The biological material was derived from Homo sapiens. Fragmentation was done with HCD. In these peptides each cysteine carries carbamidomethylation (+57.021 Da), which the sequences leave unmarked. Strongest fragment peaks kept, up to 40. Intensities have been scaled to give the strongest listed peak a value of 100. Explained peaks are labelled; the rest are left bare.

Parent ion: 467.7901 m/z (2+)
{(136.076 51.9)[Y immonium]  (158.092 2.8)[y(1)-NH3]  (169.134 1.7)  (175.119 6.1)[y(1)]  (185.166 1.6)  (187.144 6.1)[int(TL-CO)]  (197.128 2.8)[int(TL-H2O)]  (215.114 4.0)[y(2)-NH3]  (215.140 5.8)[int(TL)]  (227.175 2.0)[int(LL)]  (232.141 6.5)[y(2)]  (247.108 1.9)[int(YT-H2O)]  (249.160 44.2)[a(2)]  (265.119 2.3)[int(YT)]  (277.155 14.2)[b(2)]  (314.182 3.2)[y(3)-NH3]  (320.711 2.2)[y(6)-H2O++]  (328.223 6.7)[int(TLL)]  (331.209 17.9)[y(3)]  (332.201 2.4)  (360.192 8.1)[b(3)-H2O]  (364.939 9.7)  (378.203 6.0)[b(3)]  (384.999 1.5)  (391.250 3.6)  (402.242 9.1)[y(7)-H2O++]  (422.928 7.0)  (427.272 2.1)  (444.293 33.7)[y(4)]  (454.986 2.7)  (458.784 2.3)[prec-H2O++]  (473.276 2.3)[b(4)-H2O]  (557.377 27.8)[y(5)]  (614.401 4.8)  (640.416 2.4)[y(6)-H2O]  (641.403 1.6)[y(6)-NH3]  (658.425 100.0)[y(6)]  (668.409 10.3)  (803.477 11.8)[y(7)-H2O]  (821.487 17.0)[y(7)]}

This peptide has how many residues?
A total of 8 residues.

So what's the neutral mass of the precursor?
933.566 Da, calculated as (m/z − 1.00728) × 2.

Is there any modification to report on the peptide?
No modifications to list.

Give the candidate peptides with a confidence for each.
LYTLLVGR
Probability: 0.99

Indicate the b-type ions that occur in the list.
b2 and b3.